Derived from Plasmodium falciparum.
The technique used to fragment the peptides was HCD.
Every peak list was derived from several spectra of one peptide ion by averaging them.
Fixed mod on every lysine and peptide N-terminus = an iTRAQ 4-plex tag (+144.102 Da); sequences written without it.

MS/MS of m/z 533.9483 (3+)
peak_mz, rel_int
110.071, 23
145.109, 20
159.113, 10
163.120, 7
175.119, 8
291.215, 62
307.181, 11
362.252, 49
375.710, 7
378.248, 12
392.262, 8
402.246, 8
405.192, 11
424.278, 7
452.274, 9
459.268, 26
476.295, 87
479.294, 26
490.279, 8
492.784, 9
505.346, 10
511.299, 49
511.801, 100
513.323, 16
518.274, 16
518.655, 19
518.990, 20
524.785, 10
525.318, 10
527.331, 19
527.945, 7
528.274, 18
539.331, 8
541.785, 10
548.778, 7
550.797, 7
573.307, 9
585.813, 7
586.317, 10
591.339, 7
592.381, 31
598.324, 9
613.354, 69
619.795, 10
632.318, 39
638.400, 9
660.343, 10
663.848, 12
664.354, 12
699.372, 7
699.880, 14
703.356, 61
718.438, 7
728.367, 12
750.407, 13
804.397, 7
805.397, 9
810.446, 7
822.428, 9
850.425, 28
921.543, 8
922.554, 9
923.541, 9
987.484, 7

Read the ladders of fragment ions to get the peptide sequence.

Neutral mass 1598.823 Da (precursor m/z 533.9483, 3+).

y series from the C-terminal end, starting value H2O + H+ (19.018):
y1 291.215: +272.197 = K(+144.10)
y2 362.252: +71.037 = A
y3 476.295: +114.043 = N
y4 613.354: +137.059 = H
y5 750.407: +137.053 = H
Subtract the last y ion from the whole peptide (MH+): 849.42 = an unread stretch

Beginning at a proton (1.007), read the b ions from the N-terminus:
b2 405.192: +404.185 = maybe E + M, after taking off the terminal +144.10; order not shown
b3 518.274: +113.082 = L/I
b4 632.318: +114.044 = N
b5 703.356: +71.038 = A
b6 850.425: +147.069 = F
b7 987.484: +137.059 = H

Combined: <gap 404.185>LNAFHHNAK. These steps give only the mass of each gap. Each L may be isoleucine.

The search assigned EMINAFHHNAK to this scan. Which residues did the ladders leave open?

(itraq4)-EM weighs 404.185, for the gap of 404.185.
Its calculated mass is 1598.823 Da, and the precursor gives 1598.823.

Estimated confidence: 99%
Peak annotations: 476.295 = y(3)+ | 613.354 = y(4)+ | 291.215 = y(1)+ | 703.356 = b(5)+ | 362.252 = y(2)+ | 632.318 = b(4)+ | 850.425 = b(6)+ | 459.268 = y(3)-NH3+ | 110.071 = imm H | 145.109 = cleaved tag | 528.274 = p-NH3+++ | 518.274 = b(3)+ | 750.407 = y(5)+ | 664.354 = y(10)++ isotope | 663.848 = y(10)++ | 405.192 = b(2)+ | 307.181 = y(4)++ | 541.785 = y(8)++ | 619.795 = b(9)++ | 822.428 = a(6)+ | 598.324 = y(9)++ | 490.279 = a(3)+ | 987.484 = b(7)+ | 375.710 = y(5)++ | 527.945 = p-H2O+++